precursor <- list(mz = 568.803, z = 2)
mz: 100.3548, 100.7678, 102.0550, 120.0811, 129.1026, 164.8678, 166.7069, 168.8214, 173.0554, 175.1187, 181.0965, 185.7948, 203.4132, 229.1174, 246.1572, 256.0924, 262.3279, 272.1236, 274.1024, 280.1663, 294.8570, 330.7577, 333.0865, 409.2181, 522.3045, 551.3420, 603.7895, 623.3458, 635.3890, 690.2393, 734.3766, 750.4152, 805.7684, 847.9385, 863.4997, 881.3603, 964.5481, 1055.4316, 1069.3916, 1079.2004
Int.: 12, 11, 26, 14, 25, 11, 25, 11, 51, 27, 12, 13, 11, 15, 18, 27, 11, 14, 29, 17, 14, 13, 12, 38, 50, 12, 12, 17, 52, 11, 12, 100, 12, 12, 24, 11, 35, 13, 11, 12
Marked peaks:
m/z 175.1187: y1
m/z 246.1572: y2
m/z 409.2181: y3
m/z 522.3045: y4
m/z 635.3890: y5
m/z 750.4152: y6
m/z 863.4997: y7
m/z 964.5481: y8
m/z 173.0554: b1
m/z 274.1024: b2
m/z 256.0924: b2-H2O
m/z 229.1174: internal LD
m/z 102.0550: E immonium
Shortlist:
#1 [+43.0058]-ETLDILYAR - 0.99
Formula: C50H81N13O17
Intensity explained: 58%
Cleavages seen: 8 of 8
Neutral mass: 1135.591 Da

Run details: The sample was prepared from Homo sapiens. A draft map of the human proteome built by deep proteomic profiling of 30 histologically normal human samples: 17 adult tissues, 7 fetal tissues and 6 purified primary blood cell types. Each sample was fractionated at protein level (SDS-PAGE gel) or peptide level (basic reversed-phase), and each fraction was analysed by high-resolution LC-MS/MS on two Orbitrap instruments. Sample conditions: clinical group: histologically normal; time: adult; material: kidney; extract: basic reversed-phase peptide fractionation; method: basic reversed-phase fractionation, LTQ Orbitrap Velos; fraction: 09. Protease: trypsin. Spectra were acquired by HCD fragmentation.